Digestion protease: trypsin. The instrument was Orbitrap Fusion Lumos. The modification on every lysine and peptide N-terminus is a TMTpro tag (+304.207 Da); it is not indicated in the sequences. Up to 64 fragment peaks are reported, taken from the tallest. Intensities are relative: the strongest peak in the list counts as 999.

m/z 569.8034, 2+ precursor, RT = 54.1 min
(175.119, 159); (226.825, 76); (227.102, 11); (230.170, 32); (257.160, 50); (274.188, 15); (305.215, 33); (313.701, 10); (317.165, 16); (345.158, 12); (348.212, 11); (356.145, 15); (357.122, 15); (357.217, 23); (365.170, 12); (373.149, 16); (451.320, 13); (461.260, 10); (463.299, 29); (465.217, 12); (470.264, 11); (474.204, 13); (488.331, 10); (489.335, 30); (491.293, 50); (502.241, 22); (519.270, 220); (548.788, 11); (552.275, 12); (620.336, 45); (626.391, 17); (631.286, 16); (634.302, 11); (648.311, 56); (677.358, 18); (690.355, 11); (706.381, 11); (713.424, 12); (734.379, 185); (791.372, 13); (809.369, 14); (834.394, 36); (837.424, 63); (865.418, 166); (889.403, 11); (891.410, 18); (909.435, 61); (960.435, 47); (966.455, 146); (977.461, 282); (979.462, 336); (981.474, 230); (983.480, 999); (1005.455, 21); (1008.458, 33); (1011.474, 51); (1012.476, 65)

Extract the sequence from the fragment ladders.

The 2+ precursor ion, m/z 569.8034, has neutral mass 1137.592 Da.

From the C-terminus, the y series, with water plus one proton (19.018) as its origin:
y1 175.119: +156.101 = R
y2 274.188: +99.069 = V
y? 519.270: +245.082 = a mass that would fit M + N
y? 648.311: +129.041 = E
From the last y ion to the intact peptide (MH+): 490.29 = W with the terminal +304.21

b ladder, read from the N-terminal end, beginning with a proton (1.007):
b1 491.293: +490.286 = W with the terminal +304.21
b2 620.336: +129.043 = E
b3 677.358: +57.022 = G
b4 734.379: +57.021 = G
b5 865.418: +131.039 = M
Remainder from the last b ion to MH+ minus water: 255.17 = a mass that would fit R + V

For the matched peptide, WEGGMVR, the calculated mass is 1137.593 Da.

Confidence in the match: secure
Ions assigned: [(175.119, "y1+"), (257.160, "y2-NH3+"), (274.188, "y2+"), (305.215, "intact tag"), (345.158, "int GGMV"), (463.299, "a1+"), (491.293, "b1+"), (502.241, "y5-NH3+"), (519.270, "y5+"), (620.336, "b2+"), (631.286, "y6-NH3+"), (648.311, "y6+"), (677.358, "b3+"), (706.381, "a4+"), (734.379, "b4+"), (837.424, "a5+"), (865.418, "b5+")]